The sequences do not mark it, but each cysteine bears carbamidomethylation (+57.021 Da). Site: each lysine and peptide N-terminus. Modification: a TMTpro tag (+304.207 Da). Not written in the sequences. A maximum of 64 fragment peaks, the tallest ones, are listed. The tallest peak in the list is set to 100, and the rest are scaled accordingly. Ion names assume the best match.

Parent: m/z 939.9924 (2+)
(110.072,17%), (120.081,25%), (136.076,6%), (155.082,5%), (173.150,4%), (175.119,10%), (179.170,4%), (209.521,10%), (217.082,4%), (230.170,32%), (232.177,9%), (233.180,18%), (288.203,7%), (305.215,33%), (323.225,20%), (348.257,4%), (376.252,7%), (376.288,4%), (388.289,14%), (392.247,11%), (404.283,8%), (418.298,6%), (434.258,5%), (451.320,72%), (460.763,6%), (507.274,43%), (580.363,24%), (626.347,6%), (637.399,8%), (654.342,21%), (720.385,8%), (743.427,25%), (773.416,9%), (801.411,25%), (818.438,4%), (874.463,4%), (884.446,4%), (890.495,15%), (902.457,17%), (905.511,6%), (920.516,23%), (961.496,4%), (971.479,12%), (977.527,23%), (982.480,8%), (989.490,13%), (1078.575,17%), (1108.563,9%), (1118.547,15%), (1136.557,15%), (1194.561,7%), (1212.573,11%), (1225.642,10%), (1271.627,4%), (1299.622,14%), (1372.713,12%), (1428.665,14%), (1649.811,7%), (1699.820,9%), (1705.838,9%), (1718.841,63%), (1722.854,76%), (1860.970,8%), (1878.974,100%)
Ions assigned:
120.081 → immonium F
136.076 → immonium Y
305.215 → intact tag
392.247 → b1
451.320 → y1
507.274 → b2
580.363 → y2
626.347 → a3
654.342 → b3
743.427 → y3
773.416 → a4
801.411 → b4
874.463 → a5
884.446 → b5-H2O
890.495 → y4
902.457 → b5
961.496 → a6
971.479 → b6-H2O
977.527 → y5
989.490 → b6
1078.575 → y6
1108.563 → a7
1118.547 → b7-H2O
1136.557 → b7
1225.642 → y7
1271.627 → a8
1299.622 → b8
1372.713 → y8
1428.665 → b9
1878.974 → precursor
Sequence: SDFFTSFYEK
Confidence: 99%
Alternative assignments: nothing close
Explained intensity: 58% | Measured neutral mass: 1877.970 Da | Order not fixed by the main ion series: none

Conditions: The sample was prepared from Python bivittatus. Sample conditions: material: heart ventricle tissue; mixed: pooled feeding timepoints (TMT multiplex). Proteins were cut into peptides with trypsin. What were the spectra measured on? Q Exactive HF-X. Processing: isotope clusters collapsed and converted to charge 1; other peaks left as measured.